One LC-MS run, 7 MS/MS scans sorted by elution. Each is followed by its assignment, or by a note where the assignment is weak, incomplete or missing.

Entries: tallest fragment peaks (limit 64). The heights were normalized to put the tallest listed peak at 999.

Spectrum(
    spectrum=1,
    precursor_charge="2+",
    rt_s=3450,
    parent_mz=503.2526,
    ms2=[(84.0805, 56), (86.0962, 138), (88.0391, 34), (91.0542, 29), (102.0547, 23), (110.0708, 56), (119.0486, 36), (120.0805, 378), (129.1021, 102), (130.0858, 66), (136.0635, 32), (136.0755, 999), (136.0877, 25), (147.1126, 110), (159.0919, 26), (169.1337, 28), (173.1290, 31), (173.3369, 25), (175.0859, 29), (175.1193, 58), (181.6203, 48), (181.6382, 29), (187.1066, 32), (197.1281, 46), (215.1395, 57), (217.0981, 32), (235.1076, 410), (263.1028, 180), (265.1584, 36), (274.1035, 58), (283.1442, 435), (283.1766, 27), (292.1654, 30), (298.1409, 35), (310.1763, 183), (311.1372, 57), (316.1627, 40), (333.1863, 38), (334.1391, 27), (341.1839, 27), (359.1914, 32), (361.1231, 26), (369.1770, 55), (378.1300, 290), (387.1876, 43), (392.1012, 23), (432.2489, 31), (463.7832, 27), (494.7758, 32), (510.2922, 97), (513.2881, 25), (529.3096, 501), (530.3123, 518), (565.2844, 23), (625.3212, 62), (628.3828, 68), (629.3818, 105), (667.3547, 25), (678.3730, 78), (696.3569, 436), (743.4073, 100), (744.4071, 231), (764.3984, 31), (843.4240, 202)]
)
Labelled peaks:
175.12,y(1)
333.19,y(3)
529.31,y(5)
265.16,y(5)++
628.38,y(6)
743.41,y(7)
263.10,b(2)
378.13,b(3)
316.16,y(3)-NH3
88.04,a(1)
235.11,a(2)
120.08,immonium F
Match: DFDVPVGTR (99%)
Calculated monoisotopic mass: 1004.4927 Da | Error: -2.0 ppm | Backbone bonds with an ion: 5 of 8 | Order not fixed by the main ion series: D1-F2, P5-V6, G7-T8

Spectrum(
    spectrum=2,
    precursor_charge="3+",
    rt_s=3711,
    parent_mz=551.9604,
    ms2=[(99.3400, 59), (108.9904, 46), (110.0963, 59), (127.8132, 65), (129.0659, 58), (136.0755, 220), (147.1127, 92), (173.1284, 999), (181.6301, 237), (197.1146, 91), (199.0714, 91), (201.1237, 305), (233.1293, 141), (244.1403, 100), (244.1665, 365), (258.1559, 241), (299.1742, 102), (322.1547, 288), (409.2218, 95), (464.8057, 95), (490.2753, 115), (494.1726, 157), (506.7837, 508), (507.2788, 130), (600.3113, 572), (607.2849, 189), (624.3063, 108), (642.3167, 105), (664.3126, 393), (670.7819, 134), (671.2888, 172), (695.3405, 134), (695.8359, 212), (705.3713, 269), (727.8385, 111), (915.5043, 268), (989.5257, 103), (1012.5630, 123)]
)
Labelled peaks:
197.11,y(3)++
490.28,y(4)
705.37,y(6)
915.50,y(8)
1012.56,y(9)
506.78,y(9)++
299.17,b(3)
642.32,b(6)
409.22,b(4)-H2O
624.31,b(6)-H2O
Match: QAVQSQPPINTPAFR (90%)
Calculated monoisotopic mass: 1652.8635 Da | Error: -2.5 ppm | Backbone bonds with an ion: 6 of 14 | Order not fixed by the main ion series: Q1-V3, Q4-Q6, P8-I9, N10-T11, A13-R15

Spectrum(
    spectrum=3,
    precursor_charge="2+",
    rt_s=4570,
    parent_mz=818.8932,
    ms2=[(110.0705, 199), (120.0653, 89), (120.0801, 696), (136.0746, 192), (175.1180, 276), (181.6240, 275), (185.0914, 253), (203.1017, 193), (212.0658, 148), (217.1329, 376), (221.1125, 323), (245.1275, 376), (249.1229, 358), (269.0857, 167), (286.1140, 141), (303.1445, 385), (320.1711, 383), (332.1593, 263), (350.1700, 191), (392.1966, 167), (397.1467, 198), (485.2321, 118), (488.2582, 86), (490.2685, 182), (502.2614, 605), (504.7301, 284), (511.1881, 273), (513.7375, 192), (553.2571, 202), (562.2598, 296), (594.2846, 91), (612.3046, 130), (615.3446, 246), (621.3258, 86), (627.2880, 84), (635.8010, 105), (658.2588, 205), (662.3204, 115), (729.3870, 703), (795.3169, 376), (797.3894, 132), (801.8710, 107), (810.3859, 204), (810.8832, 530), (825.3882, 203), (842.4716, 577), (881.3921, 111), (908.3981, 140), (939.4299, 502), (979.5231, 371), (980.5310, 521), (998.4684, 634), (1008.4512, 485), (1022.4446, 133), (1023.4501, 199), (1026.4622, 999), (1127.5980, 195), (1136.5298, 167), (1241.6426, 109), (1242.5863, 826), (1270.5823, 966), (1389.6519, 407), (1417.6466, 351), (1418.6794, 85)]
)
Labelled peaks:
175.12,y(1)
502.26,y(4)
615.34,y(5)
729.39,y(6)
842.47,y(7)
979.52,y(8)
490.27,y(8)++
612.30,y(10)++
286.11,b(3)
511.19,b(5)
658.26,b(6)
795.32,b(7)
908.40,b(8)
1022.44,b(9)
485.23,y(4)-NH3
212.07,b(2)-NH3
269.09,b(3)-NH3
397.15,b(4)-NH3
810.39,p-NH3++
110.07,immonium H
120.08,immonium F
Match: NNGQN[-17.0265]FHINLPTER (50%) or NNGQ[-17.0265]NFHINLPTER (10%) or N[-17.0265]NGQNFHINLPTER (5%) or NN[-17.0265]GQNFHINLPTER (5%)

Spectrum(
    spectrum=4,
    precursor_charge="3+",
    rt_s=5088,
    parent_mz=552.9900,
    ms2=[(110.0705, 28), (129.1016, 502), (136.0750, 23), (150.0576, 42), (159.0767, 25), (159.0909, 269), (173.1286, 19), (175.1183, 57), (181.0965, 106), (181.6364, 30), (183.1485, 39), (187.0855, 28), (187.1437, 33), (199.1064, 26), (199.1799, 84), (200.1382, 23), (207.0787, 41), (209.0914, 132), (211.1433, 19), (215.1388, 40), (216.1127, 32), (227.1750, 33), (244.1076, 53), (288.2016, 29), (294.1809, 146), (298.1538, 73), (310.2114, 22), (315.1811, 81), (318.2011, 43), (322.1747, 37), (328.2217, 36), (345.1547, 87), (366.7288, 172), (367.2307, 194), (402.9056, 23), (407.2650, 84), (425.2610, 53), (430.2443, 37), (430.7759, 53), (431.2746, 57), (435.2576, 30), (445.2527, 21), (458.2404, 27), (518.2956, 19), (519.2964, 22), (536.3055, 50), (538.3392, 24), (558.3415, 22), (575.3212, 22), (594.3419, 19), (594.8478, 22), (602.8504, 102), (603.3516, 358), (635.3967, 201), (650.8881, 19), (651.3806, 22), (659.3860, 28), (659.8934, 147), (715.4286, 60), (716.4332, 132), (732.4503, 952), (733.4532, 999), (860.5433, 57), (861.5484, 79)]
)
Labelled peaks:
175.12,y(1)
288.20,y(2)
425.26,y(3)
538.34,y(4)
635.40,y(5)
318.20,y(5)++
732.45,y(6)
366.73,y(6)++
860.54,y(7)
430.78,y(7)++
602.85,y(10)++
659.39,y(11)++
715.43,y(6)-NH3
594.34,y(10)-NH3++
209.09,b(2)-H2O
322.17,b(3)-H2O
435.26,b(4)-H2O
536.31,b(5)-H2O
199.11,a(2)
310.21,internal LLT-H2O
328.22,internal LLT
345.15,internal TGW
445.25,internal PPLH
458.24,internal LTGW
558.34,internal PPLHI
110.07,immonium H
159.09,immonium W
431.27,y(7)++ 13C
594.85,y(10)-NH3++ 13C
Match: EPLLTGWKPPLHIR (99%)
Calculated monoisotopic mass: 1655.9511 Da | Error: -1.8 ppm | Backbone bonds with an ion: 9 of 13 | Source protein: DEAD-box ATP-dependent RNA helicase 35 (RH35, Q9LU46) | Position in protein: 105-118 | Order not fixed by the main ion series: E1-L3, T5-W7

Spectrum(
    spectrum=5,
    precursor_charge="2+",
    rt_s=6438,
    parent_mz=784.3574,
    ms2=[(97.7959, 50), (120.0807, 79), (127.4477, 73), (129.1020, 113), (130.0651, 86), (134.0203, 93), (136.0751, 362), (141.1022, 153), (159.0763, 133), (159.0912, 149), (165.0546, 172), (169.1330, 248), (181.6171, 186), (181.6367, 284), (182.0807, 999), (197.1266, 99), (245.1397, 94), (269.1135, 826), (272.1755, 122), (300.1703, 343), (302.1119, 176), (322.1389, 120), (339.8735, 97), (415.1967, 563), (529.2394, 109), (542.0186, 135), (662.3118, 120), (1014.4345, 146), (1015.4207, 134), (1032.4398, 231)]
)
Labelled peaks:
182.08,y(1)
269.11,y(2)
300.17,b(2)
415.20,b(3)
1032.44,b(9)
322.14,y(3)-H2O
662.31,y(7)-H2O
1014.43,b(9)-H2O
1015.42,b(9)-NH3
272.18,a(2)
159.08,internal AS
169.13,internal PV-CO
197.13,internal PV
302.11,internal WD
529.24,internal WDIN
136.08,immonium Y
159.09,immonium W
Match: LWDINMDSGPVASY (90%)
Calculated monoisotopic mass: 1566.7024 Da | Error: -1.4 ppm | Backbone bonds with an ion: 5 of 13 | Order not fixed by the main ion series: L1-W2, I4-G9, P10-A12

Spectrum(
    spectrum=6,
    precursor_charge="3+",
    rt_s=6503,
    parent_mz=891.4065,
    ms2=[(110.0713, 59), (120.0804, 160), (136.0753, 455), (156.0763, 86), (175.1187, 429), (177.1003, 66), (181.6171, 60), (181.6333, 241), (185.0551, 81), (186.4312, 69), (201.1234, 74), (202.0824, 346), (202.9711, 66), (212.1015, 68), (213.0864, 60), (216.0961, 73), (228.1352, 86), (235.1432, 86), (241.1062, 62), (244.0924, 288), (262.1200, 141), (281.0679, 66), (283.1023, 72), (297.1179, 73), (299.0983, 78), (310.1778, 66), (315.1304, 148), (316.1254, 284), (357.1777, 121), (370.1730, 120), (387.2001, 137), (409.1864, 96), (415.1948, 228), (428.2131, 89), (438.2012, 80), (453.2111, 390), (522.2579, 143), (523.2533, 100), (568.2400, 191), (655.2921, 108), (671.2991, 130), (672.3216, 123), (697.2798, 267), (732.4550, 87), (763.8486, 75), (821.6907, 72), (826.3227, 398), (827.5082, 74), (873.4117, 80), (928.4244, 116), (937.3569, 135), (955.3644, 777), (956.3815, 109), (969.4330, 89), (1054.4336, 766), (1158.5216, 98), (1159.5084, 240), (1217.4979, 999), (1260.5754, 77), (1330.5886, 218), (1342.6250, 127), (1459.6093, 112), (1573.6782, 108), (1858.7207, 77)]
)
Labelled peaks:
175.12,y(1)
453.21,y(3)
568.24,y(4)
697.28,y(5)
826.32,y(6)
955.36,y(7)
1054.43,y(8)
1217.50,y(9)
1330.59,y(10)
1573.68,y(12)
202.08,b(2)
316.13,b(3)
415.19,b(4)
1342.63,b(13)
937.36,y(7)-H2O
185.06,b(2)-NH3
299.10,b(3)-NH3
969.43,b(10)-NH3
387.20,a(4)
216.10,internal NE-CO
228.14,internal LN
244.09,internal NE
297.12,internal NEA-H2O
315.13,internal NEA
357.18,internal LNE
428.21,internal NEAL
136.08,immonium Y
Match: SNNVSAVNEALNEIYVEEEDYDR (90%)
Calculated monoisotopic mass: 2671.1885 Da | Error: +3.4 ppm | Backbone bonds with an ion: 13 of 22 | Source protein: Clathrin heavy chain 2 (CHC2, Q0WLB5) | Position in protein: 1471-1493 | Order not fixed by the main ion series: S1-N2, S5-L11, N12-E13, Y21-D22

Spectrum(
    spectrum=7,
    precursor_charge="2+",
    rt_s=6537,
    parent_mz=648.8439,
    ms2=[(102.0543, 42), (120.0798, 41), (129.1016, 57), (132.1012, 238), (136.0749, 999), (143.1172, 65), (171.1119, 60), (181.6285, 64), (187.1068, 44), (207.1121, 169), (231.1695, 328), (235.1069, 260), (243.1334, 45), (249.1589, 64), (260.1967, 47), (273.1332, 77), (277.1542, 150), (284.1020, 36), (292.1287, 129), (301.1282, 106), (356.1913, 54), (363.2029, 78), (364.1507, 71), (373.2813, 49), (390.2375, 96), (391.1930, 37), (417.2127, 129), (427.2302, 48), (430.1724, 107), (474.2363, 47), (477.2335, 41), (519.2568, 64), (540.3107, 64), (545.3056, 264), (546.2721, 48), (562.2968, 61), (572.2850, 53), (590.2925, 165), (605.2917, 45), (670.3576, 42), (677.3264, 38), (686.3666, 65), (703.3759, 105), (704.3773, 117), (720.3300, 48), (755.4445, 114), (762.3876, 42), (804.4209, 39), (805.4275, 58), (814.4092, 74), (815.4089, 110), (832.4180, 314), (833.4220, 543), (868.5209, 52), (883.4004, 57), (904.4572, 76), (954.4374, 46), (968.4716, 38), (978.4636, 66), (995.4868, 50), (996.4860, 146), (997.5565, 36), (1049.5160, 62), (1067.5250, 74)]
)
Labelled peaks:
132.10,y(1)
231.17,y(2)
235.11,b(2)
292.13,b(3)
391.19,b(4)
519.26,b(6)
590.29,b(7)
703.38,b(8)
832.42,b(9)
995.49,b(10)
572.29,b(7)-H2O
814.41,b(9)-H2O
207.11,a(2)
363.20,a(4)
562.30,a(7)
804.42,a(9)
143.12,internal AV-CO
171.11,internal AV
243.13,internal IE
364.15,internal EYA
477.23,internal AIEY
102.05,immonium E
136.07,immonium Y
Match: YAGVGAAIEYAVL (99%)
Calculated monoisotopic mass: 1295.6762 Da | Error: -2.2 ppm | Backbone bonds with an ion: 10 of 12 | Order not fixed by the main ion series: Y1-A2, G5-A6

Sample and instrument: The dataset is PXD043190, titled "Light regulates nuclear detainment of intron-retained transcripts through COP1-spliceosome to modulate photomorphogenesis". The specimen is from Arabidopsis thaliana. The study asks how light and the E3 ligase COP1 control intron retention and nuclear detainment of intron-retained transcripts through the spliceosome during Arabidopsis seedling photomorphogenesis. For this proteomics part, tagged dominant cop1-6 suppressor proteins (DCS1–DCS6) were immunoprecipitated from overexpression lines, and co-purified proteins were identified to define the DCS interactomes and their links to the spliceosome. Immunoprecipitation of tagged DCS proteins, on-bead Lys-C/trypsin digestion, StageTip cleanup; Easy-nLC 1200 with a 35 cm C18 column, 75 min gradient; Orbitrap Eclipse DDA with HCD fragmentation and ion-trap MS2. Recorded for this sample: genotype: DCS2 overexpression (YFP tag); treatment: immunoprecipitation bait DCS2 (YFP tag). Protein cleavage by trypsin. Ions fragmented via HCD.